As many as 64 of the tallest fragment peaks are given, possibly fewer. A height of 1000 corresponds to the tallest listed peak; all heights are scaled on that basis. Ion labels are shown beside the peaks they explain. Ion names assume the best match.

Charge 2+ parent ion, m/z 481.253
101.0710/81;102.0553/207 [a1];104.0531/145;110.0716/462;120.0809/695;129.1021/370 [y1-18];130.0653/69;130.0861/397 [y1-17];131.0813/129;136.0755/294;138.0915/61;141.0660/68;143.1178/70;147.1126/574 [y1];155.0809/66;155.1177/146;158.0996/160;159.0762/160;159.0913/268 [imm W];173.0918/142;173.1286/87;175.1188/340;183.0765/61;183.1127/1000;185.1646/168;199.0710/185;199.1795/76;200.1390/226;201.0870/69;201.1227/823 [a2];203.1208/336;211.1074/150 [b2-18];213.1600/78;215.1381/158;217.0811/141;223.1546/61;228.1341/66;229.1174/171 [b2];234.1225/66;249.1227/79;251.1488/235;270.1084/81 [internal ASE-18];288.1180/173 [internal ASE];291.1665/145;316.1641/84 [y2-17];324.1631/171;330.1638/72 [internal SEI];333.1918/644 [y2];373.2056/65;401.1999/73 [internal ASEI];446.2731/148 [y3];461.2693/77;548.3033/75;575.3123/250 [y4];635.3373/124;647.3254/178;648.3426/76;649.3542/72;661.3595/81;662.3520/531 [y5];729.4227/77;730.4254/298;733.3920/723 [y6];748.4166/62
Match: EVASEIWK (99%)
PTMs: none | Calculated monoisotopic mass: 960.4916 Da | Intensity explained: 43% | Source protein: Neural cell adhesion molecule 2 (NCAM2, O15394) | Position in protein: 536-543 | Protein's organism: Homo sapiens | Measured neutral mass: 960.491 Da | Order not shown by the fragments: E1-V2

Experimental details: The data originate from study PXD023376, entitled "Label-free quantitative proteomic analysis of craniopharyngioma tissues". Species of origin: Homo sapiens. The digesting enzyme was trypsin. Recorded with HCD fragmentation (instrument: Q Exactive Plus).